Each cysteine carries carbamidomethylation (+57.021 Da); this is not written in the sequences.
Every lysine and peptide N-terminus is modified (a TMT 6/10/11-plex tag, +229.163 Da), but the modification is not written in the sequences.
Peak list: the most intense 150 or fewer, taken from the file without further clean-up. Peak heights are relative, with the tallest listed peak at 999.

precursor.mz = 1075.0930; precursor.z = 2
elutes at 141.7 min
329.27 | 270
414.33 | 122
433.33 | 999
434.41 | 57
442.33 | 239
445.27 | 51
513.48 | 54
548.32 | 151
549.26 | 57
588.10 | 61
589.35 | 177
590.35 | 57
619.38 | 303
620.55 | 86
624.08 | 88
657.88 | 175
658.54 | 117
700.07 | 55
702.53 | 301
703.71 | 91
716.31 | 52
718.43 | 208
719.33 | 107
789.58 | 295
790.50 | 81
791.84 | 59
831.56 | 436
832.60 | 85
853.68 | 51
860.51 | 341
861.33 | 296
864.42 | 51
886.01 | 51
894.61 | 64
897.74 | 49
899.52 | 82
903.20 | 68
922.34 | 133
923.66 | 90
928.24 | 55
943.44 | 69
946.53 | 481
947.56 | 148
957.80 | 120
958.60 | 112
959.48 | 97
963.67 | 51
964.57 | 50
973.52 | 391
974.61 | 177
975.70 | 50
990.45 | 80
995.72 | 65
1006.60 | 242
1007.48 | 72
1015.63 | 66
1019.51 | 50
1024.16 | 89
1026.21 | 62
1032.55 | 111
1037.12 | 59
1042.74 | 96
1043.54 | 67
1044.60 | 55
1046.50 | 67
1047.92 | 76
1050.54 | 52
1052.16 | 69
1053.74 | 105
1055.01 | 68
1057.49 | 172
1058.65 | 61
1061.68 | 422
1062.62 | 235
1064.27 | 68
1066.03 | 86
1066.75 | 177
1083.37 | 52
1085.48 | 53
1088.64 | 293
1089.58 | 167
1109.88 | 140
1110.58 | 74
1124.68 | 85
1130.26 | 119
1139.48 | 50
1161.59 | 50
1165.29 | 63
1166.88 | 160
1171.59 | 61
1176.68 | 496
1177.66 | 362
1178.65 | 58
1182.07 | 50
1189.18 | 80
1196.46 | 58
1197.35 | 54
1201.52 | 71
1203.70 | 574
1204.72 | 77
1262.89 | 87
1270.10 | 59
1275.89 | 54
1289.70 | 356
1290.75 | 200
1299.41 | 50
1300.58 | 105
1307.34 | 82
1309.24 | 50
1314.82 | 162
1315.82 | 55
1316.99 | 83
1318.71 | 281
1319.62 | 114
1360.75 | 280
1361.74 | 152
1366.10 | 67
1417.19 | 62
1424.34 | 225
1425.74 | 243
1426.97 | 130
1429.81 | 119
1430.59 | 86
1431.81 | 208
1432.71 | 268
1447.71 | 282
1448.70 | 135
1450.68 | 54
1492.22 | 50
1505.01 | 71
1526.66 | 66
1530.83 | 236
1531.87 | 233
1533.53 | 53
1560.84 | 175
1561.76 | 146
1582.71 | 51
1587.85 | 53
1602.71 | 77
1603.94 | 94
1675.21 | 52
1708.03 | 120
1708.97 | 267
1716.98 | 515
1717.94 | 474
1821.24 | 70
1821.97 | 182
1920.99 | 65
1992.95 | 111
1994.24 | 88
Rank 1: VIFLEDDDIAAVADGK
Estimated probability: 99%
Elemental formula: C91[13C]8H159N19[15N]2O31
Monoisotopic mass: 2148.1720 Da
Error: -0.3 ppm
Share of listed intensity explained: 58%
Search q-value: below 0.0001
Protein match: Glutamine--fructose-6-phosphate aminotransferase [isomerizing] 2 (GFPT2, O94808)
Taxon: Homo sapiens
Observed mass: 2148.171 Da
Order not shown by the fragments: G15-K16
Identified fragments:
329.27,b1
414.33,a2
433.33,y2
434.41,y2 isotope
442.33,b2
548.32,y3
549.26,y3 isotope
589.35,b3
590.35,b3 isotope
619.38,y4
620.55,y4 isotope
702.53,b4
703.71,b4 isotope
718.43,y5
719.33,y5 isotope
789.58,y6
790.50,y6 isotope
831.56,b5
832.60,b5 isotope
860.51,y7
946.53,b6
947.56,b6 isotope
973.52,y8
974.61,y8 isotope
1061.68,b7
1062.62,b7 isotope
1066.03,precursor-H2O++
1088.64,y9
1089.58,y9 isotope
1176.68,b8
1177.66,b8 isotope
1203.70,y10
1204.72,y10 isotope
1289.70,b9
1290.75,b9 isotope
1318.71,y11
1319.62,y11 isotope
1360.75,b10
1361.74,b10 isotope
1431.81,b11
1447.71,y12
1448.70,y12 isotope
1530.83,b12
1531.87,b12 isotope
1560.84,y13
1561.76,y13 isotope
1708.03,y14
1716.98,b14
1717.94,b14 isotope

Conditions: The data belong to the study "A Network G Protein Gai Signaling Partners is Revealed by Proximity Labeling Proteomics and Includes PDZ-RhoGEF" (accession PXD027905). Species of origin: Homo sapiens. Enzyme used for proteolysis: trypsin. Instrument = Orbitrap Fusion; fragmentation = CID. Fragment tolerance: 0.5 m/z.